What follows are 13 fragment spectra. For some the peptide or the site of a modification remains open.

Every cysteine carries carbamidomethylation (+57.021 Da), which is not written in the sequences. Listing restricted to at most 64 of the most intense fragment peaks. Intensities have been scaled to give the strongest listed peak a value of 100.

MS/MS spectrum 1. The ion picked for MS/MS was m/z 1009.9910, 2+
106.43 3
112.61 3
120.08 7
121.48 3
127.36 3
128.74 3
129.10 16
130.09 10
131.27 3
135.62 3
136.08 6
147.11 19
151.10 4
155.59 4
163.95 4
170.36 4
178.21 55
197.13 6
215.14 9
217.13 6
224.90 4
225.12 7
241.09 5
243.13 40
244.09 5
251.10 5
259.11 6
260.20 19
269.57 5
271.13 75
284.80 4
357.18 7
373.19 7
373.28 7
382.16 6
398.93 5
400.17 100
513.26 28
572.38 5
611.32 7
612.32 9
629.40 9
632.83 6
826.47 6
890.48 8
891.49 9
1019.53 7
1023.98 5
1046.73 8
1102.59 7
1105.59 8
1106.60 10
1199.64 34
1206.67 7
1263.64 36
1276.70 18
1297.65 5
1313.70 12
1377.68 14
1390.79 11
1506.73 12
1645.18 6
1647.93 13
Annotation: no ion series assigned
Matches: no reliable match
Measured neutral mass: 2017.967 Da

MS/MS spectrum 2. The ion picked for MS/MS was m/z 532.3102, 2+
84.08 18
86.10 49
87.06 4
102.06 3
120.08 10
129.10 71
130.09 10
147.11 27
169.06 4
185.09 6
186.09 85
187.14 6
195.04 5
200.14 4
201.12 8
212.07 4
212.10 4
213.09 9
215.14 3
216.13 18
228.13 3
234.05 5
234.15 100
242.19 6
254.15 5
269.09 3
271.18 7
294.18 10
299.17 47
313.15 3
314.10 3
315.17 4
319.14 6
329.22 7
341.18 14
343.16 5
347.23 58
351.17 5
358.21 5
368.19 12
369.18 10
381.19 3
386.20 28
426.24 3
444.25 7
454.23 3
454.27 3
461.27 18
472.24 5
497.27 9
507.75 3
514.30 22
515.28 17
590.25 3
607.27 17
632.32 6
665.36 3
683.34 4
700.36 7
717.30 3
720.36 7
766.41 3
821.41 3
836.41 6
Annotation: 147.11 is y1, 234.15 is y2, 347.23 is y3, 461.27 is y4, 129.10 is y1-H2O, 130.09 is y1-NH3, 216.13 is y2-H2O, 329.22 is y3-H2O, 444.25 is y4-NH3, 700.36 is b6-NH3, 201.12 is a2, 315.17 is int NLS, 84.08 is imm(K-NH3), 86.10 is imm(L/I), 87.06 is imm(N), 120.08 is imm(F)
Matches: {"N(+0.98)LFKVNLSK": "80%", "NLFKVN(+0.98)LSK": "15%"}
Measured neutral mass: 1062.606 Da

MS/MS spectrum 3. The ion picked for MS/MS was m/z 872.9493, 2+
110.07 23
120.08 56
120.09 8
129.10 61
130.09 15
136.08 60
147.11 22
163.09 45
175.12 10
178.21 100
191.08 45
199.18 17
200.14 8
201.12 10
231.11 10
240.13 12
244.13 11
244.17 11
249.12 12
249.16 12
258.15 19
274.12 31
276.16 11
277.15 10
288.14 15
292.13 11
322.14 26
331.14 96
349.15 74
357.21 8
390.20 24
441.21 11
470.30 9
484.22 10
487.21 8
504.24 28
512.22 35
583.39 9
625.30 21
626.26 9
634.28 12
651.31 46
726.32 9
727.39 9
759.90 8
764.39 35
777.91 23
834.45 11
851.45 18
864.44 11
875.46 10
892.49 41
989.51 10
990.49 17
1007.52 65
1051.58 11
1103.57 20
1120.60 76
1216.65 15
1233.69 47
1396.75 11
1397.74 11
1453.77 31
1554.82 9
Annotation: 147.11 is y1, 276.16 is y2, 390.20 is y3, 504.24 is y4, 651.31 is y5, 764.39 is y6, 892.49 is y7, 1007.52 is y8, 1120.60 is y9, 1233.69 is y10, 1396.75 is y11, 1453.77 is y12, 727.39 is y12++, 1554.82 is y13, 777.91 is y13++, 129.10 is y1-H2O, 130.09 is y1-NH3, 258.15 is y2-H2O, 487.21 is y4-NH3, 634.28 is y5-NH3, 875.46 is y7-NH3, 989.51 is y8-H2O, 990.49 is y8-NH3, 1103.57 is y9-NH3, 1216.65 is y10-NH3, 244.13 is int DK, 249.16 is int YL-CO, 277.15 is int YL, 322.14 is int TGY, 357.21 is int LDK, 470.30 is int LLDK, 120.08 is imm(F), 136.08 is imm(Y), 1397.74 is y11 13C
Matches: {"(+42.01)-FTGYLLDKLFNNEK picked at isotope +1": "99%"}
Measured neutral mass: 1743.884 Da (M+1 peak)

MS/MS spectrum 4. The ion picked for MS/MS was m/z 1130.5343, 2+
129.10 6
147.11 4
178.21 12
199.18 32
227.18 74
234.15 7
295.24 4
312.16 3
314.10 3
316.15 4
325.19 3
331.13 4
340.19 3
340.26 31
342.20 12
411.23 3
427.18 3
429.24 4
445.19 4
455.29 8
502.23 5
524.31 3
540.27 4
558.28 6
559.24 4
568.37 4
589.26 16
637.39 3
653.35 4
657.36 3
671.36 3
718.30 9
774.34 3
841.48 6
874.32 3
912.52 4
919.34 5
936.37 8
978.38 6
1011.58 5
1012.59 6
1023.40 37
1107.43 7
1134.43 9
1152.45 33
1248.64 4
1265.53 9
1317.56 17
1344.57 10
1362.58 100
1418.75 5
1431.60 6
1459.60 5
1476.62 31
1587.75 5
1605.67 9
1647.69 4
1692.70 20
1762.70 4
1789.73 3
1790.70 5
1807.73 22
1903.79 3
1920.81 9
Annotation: no ion series assigned
Matches: no confident match
Measured neutral mass: 2259.054 Da

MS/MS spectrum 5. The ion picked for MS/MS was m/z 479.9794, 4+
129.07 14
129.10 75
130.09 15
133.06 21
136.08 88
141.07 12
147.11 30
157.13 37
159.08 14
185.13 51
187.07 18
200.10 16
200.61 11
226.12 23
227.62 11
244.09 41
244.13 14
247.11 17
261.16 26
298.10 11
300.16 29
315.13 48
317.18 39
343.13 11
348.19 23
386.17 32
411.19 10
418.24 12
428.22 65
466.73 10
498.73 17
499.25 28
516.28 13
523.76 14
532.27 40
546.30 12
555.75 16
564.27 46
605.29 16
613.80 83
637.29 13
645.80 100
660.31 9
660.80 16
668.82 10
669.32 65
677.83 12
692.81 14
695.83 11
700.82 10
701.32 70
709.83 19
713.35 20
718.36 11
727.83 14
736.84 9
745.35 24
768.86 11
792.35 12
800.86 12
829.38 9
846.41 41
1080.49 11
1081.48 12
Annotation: no ion series assigned
Matches: no reliable match
Measured neutral mass: 1915.888 Da

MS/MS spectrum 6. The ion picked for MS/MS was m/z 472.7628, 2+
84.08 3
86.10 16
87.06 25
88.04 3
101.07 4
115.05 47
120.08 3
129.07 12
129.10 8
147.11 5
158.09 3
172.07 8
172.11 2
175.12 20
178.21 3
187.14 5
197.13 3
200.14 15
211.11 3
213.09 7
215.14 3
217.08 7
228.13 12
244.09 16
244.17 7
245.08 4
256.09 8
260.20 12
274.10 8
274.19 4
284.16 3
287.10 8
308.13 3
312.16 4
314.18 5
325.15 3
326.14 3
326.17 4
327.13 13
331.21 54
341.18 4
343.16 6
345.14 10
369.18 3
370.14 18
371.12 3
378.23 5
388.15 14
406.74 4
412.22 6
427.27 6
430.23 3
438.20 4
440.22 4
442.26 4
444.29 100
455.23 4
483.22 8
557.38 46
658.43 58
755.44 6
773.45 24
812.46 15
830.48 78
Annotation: 175.12 is y1, 274.19 is y2, 331.21 is y3, 444.29 is y4, 557.38 is y5, 658.43 is y6, 773.45 is y7, 830.48 is y8, 158.09 is y1-NH3, 314.18 is y3-NH3, 427.27 is y4-NH3, 755.44 is y7-H2O, 378.23 is y7-H2O++, 812.46 is y8-H2O, 406.74 is y8-H2O++, 187.14 is int TI-CO, 197.13 is int TI-H2O, 215.14 is int TI, 217.08 is int DT, 256.09 is int GDT-H2O, 274.10 is int GDT, 86.10 is imm(L/I), 88.04 is imm(D)
Matches: {"(+42.01)-AGDTILGVR picked at isotope +1": "90%"}
Measured neutral mass: 943.511 Da (M+1 peak)

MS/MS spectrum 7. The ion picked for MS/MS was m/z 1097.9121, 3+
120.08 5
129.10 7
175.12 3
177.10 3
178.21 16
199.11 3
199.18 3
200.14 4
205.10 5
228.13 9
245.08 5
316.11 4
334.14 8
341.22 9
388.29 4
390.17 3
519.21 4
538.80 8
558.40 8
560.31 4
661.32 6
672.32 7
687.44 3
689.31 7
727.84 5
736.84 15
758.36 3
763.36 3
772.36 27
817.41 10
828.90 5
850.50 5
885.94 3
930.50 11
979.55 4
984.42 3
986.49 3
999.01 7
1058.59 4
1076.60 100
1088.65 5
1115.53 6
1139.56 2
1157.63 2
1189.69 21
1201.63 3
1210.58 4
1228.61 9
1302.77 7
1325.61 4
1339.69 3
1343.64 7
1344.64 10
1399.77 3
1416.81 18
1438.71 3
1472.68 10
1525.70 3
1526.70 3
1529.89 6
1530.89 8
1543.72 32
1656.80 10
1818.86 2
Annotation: no ion series assigned
Matches: no reliable match
Measured neutral mass: 3290.714 Da

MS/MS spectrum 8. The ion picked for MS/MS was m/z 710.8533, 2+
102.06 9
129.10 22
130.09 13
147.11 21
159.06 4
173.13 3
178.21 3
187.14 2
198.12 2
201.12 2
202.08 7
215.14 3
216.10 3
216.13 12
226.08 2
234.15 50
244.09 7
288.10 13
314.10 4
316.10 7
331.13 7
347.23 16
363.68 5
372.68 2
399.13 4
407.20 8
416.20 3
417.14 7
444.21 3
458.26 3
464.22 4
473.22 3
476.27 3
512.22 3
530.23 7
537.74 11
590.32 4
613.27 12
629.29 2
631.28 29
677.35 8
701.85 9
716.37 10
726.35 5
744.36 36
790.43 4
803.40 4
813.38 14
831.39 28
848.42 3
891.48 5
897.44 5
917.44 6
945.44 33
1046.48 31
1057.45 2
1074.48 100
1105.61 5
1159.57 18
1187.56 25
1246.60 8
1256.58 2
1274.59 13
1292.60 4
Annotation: no ion series assigned
Matches: no reliable match
Measured neutral mass: 1419.692 Da

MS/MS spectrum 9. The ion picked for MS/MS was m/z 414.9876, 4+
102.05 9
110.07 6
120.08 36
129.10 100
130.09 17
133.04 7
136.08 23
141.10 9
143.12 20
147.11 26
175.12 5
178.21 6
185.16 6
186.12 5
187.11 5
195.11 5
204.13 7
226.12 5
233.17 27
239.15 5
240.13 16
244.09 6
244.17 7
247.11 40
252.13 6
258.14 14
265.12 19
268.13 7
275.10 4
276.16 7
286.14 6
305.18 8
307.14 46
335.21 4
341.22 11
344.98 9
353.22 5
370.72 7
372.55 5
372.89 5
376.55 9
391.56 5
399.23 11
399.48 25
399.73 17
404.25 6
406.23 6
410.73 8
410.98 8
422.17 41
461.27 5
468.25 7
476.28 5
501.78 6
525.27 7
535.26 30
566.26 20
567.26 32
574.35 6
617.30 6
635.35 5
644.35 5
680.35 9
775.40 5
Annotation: no ion series assigned
Matches: no confident match
Measured neutral mass: 1655.921 Da

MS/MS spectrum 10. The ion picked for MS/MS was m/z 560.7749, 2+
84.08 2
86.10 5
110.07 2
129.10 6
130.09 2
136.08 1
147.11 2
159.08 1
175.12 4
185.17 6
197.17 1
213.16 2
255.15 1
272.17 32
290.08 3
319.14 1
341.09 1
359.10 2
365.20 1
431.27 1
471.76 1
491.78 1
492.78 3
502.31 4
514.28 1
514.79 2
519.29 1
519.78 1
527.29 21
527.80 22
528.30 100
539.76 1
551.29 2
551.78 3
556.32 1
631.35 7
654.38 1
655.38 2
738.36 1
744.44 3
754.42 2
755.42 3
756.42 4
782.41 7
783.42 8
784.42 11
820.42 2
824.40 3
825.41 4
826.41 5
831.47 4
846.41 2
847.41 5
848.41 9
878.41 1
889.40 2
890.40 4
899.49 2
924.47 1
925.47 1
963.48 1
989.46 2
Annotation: no ion series assigned
Matches: no reliable match
Measured neutral mass: 1119.535 Da

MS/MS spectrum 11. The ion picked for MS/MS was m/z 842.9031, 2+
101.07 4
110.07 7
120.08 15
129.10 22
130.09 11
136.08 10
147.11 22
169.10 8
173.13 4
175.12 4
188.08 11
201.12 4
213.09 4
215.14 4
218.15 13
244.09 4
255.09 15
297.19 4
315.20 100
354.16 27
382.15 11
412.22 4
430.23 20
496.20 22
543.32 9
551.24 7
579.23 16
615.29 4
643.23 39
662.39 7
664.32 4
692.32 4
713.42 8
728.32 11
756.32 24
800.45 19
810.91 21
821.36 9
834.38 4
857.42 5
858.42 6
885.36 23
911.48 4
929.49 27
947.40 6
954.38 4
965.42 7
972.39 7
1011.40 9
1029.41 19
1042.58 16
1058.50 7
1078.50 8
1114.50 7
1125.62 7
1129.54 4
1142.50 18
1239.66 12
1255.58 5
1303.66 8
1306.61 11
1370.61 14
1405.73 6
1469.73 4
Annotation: no ion series assigned
Matches: unknown
Measured neutral mass: 1683.792 Da

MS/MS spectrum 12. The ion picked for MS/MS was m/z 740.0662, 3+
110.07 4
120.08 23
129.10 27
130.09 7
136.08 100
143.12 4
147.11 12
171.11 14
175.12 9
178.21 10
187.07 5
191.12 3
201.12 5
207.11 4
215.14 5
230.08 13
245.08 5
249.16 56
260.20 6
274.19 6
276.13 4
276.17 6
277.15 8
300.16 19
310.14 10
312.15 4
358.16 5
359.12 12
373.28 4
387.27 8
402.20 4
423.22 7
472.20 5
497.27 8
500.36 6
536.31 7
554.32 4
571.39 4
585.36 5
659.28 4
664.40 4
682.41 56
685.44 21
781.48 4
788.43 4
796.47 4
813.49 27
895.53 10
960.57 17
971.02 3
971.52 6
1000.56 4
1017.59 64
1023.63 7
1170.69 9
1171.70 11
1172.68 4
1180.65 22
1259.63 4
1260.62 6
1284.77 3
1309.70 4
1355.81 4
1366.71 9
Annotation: 147.11 is y1, 260.20 is y2, 373.28 is y3, 585.36 is y5, 682.41 is y6, 781.48 is y7, 895.53 is y8, 1023.63 is y9, 1170.69 is y10, 971.02 is y17++, 277.15 is b2, 129.10 is y1-H2O, 130.09 is y1-NH3, 664.40 is y6-H2O, 249.16 is a2, 187.07 is int DA, 230.08 is int ND, 245.08 is int DE, 276.17 is int FK, 300.16 is int LDA, 310.14 is int PPD, 358.16 is int DEL, 359.12 is int NDE, 423.22 is int PPDL, 472.20 is int LNDE, 536.31 is int PPDLL, 120.08 is imm(F), 136.08 is imm(Y), 971.52 is y17++ 13C, 1171.70 is y10 13C, 1172.68 is y10 13C2
Matches: {"YLNDELDAIFKNVPPDLLK picked at isotope +1": "90%"}
Measured neutral mass: 2217.177 Da (M+1 peak)

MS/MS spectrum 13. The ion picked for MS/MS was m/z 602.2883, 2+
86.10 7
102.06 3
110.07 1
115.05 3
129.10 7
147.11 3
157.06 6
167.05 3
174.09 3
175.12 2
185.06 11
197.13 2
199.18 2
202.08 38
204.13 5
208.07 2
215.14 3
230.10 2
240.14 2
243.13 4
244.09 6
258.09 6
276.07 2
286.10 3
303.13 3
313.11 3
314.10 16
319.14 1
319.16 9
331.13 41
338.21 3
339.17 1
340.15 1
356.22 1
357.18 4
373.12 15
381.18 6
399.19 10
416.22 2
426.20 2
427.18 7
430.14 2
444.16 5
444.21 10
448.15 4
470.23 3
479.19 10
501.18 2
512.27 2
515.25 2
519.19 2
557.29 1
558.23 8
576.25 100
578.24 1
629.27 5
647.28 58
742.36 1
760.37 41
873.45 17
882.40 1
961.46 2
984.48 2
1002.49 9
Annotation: 147.11 is y1, 204.13 is y2, 319.16 is y3, 479.19 is y4, 576.25 is y5, 647.28 is y6, 760.37 is y7, 873.45 is y8, 1002.49 is y9, 202.08 is b2, 331.13 is b3, 444.21 is b4, 557.29 is b5, 129.10 is y1-H2O, 558.23 is y5-H2O, 629.27 is y6-H2O, 742.36 is y7-H2O, 984.48 is y9-H2O, 185.06 is b2-NH3, 313.11 is b3-H2O, 314.10 is b3-NH3, 426.20 is b4-H2O, 427.18 is b4-NH3, 174.09 is a2, 303.13 is a3, 416.22 is a4, 215.14 is int EL-CO, 230.10 is int PC-CO, 243.13 is int EL, 244.09 is int NE, 258.09 is int PC, 276.07 is int CD, 338.21 is int ELL-H2O, 339.17 is int NEL-H2O, 356.22 is int ELL, 357.18 is int NEL, 373.12 is int PCD, 430.14 is int PCDG, 444.16 is int APCD, 86.10 is imm(L/I), 102.06 is imm(E)
Matches: {"SNELLAPCDGK": "99%"}
Mass error: +1.6 ppm; Measured neutral mass: 1202.562 Da

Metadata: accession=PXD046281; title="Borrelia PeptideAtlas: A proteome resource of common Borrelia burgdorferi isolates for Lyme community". Sample origin: Borreliella burgdorferi. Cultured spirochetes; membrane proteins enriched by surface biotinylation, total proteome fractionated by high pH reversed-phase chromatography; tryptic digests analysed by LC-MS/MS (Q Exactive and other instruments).